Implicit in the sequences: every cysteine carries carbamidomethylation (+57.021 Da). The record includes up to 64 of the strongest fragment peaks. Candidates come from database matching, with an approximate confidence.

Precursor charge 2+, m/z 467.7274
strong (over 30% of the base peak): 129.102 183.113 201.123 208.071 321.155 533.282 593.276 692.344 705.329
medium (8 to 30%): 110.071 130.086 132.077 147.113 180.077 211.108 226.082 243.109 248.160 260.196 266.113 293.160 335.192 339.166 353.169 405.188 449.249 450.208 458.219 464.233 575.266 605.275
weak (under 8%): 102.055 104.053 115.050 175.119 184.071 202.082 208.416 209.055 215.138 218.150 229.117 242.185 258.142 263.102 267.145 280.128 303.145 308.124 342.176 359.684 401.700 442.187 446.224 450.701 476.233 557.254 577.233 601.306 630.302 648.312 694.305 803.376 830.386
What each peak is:
y1+	147.11
y2+	248.16
y3+	335.19
y4+	464.23
y5+	593.28
y6+	692.34
b2+	243.11
b3+	342.18
y1-H2O+	129.10
y1-NH3+	130.09
y4-H2O+	446.22
y5-H2O+	575.27
y7-NH3+	803.38
y7-H2O++	401.70
b2-NH3+	226.08
immonium E	102.06
Assignment: NQVEESTK
How sure: 99%
Not ruled out: n/a
Chemical formula: C37H63N11O17
Theoretical neutral mass: 933.4403 Da
Explained intensity: 33%
Bonds covered: 6 of 7
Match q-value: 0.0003
Neutral mass: 933.440 Da

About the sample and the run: Organism of origin: Homo sapiens. The sample: material: right atrium biopsy; clinical group: mitral valve regurgitation; fraction: 4. The digesting enzyme was trypsin. Run on Q Exactive, fragmented with HCD.